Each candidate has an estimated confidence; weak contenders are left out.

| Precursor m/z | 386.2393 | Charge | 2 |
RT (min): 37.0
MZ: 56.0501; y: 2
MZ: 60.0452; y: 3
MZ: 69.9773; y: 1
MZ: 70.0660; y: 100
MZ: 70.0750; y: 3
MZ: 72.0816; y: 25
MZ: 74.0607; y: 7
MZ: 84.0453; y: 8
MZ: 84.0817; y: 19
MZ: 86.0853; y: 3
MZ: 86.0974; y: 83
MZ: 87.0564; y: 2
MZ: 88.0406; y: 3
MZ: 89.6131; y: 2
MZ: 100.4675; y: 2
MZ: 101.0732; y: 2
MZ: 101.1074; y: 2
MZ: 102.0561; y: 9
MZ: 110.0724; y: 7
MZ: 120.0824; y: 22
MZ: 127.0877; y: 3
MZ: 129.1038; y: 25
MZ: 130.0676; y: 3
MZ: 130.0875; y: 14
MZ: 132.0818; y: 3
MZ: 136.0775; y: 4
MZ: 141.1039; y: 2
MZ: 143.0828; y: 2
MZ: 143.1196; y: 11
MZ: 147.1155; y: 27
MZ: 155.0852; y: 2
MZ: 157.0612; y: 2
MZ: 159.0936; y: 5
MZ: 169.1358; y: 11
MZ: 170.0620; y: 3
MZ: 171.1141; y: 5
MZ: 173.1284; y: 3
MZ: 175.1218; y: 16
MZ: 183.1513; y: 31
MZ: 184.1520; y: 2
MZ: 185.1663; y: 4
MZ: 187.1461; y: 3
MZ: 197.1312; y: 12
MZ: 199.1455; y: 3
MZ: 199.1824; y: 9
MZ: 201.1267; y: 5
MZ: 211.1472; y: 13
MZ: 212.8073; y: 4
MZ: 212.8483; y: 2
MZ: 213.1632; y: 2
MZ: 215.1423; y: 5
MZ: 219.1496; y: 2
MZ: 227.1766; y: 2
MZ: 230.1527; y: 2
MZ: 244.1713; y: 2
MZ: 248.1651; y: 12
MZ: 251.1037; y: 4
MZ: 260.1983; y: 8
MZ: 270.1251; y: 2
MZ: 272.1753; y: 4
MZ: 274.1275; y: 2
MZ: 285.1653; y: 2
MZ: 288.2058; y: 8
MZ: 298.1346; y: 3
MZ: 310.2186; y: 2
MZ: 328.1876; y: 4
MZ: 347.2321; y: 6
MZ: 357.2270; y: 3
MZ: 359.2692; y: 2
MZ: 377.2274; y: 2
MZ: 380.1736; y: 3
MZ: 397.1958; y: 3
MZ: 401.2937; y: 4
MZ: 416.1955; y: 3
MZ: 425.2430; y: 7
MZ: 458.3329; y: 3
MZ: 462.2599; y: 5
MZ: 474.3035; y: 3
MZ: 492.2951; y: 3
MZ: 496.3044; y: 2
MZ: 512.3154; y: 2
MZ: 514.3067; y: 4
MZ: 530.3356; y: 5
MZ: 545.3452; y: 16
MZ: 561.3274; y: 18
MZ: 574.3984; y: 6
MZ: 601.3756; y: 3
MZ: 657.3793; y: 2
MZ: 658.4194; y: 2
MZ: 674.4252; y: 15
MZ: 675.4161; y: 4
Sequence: PLVDVTK
How sure: 95%
PTMs: none; Monoisotopic mass: 770.4538 Da; Error: +13.3 ppm; Matched intensity: 59%; Bonds covered: 6 of 6; Source protein: Unconventional myosin-Ib (MYO1B, O43795); Species: Homo sapiens; Observed mass: 770.464 Da; Stretches of unproven order: none
Labelled peaks: P immonium 70.07, V immonium 72.08, T immonium 74.06, K-NH3 immonium 84.08, L/I immonium 86.10, D immonium 88.04, K immonium 101.11, y1-H2O 129.10, y1-NH3 130.09, y1 147.12, a2 183.15, internal LV-CO 185.17, internal VT 201.13, b2 211.15, internal LV 213.16, y2-H2O 230.15, y2 248.17, b3 310.22, y3 347.23, p-H2O 2+ 377.23, b4 425.24, y4 462.26, y5 561.33, y6-NH3 657.38, y6 674.43

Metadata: The sample was taken from Homo sapiens. Human proximal tubular HK-2 cells were exposed to sodium oxalate (with sodium selenite also studied) to investigate oxalate-induced injury and ferroptosis by label-free proteomics. These runs hold untreated HK-2 cells and sodium oxalate-treated cells, three replicates each. Digest: trypsin. Spectra from Q Exactive, fragmentation method HCD.